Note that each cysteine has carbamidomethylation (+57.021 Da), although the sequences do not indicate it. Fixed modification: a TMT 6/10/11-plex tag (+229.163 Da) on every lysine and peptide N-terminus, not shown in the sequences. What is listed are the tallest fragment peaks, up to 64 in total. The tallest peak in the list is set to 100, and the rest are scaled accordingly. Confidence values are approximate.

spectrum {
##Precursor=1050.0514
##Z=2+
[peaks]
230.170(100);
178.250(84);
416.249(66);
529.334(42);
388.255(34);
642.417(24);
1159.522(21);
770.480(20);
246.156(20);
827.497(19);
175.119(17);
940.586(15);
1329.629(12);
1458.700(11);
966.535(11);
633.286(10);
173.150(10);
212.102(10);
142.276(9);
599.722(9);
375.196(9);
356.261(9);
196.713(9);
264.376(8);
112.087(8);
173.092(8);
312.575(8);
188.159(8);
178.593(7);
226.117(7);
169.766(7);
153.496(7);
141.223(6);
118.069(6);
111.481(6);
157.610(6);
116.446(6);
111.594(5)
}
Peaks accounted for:
175.119,y1 +R
246.156,y2 +A
375.196,y3 +E
633.286,y5 +EE
1159.522,y11
1329.629,y13 +GI
416.249,b1 +W
529.334,b2 +L
642.417,b3 +L
770.480,b4 +Q
827.497,b5 +G
940.586,b6 +I
388.255,a1
173.092,int. TA
226.117,int. PAG
112.087,immonium R-NH3
230.170,cleaved tag
Sequence: WLLQGIPAGTAEEEEAR
How sure: 0.99
Runners-up: -
Modified residues: only the fixed ones; Molecular formula: C90[13C]4H148N23[15N]O30; Calculated mass: 2098.0898 Da; Mass error: -0.7 ppm; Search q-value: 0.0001; From protein: PALM2-AKAP2 fusion protein (PALM2AKAP2, Q9Y2D5); Residues the ladder does not order: P7-E12

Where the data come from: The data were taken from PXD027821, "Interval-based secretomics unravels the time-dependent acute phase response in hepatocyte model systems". Source organism: Homo sapiens. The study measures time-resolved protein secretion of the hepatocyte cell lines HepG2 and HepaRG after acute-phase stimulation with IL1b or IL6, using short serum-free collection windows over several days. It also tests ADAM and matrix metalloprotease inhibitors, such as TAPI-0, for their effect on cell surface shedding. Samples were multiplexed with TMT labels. Conditions of this sample: material: secretome (cell culture supernatant). Digested with trypsin. MS/MS acquired on Q Exactive.